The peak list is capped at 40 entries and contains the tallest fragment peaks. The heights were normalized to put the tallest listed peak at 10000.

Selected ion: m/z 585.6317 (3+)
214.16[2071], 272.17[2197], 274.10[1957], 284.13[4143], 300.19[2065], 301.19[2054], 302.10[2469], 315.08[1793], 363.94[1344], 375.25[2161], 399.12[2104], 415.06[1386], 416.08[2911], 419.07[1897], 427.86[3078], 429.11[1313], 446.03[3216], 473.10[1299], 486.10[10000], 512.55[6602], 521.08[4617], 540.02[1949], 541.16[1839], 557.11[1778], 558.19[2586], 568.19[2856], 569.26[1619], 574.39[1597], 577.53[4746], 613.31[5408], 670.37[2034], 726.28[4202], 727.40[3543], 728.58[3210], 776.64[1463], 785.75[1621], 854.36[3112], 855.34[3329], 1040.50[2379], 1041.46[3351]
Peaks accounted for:
* 274.10 = y2
* 363.94 = y6²⁺
* 375.25 = y3
* 399.12 = b3-NH3
* 416.08 = b3
* 427.86 = y7²⁺
* 521.08 = y8²⁺
* 577.53 = y9²⁺
* 613.31 = y5
* 670.37 = y10²⁺
* 726.28 = y6
* 854.36 = y7
* 1040.50 = y8
Candidates:
- WNDWLWQLTHTVR (almost certain)
Mods: none | Formula: C83H115N23O20 | Theoretical neutral mass: 1753.8689 Da | Precursor mass error: +2.5 ppm | Share of listed intensity explained: 35% | Neutral mass: 1753.873 Da | Order taken from the database: W1-D3, T9-H10, V12-R13

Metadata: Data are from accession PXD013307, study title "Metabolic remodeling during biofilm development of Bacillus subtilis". The sample under study is from Bacillus subtilis subsp. subtilis NCIB 3610 = ATCC 6051 = DSM 10. Cleaved with trypsin. The fragmentation method was HCD. The fragment scans are low resolution (about ±0.5 m/z).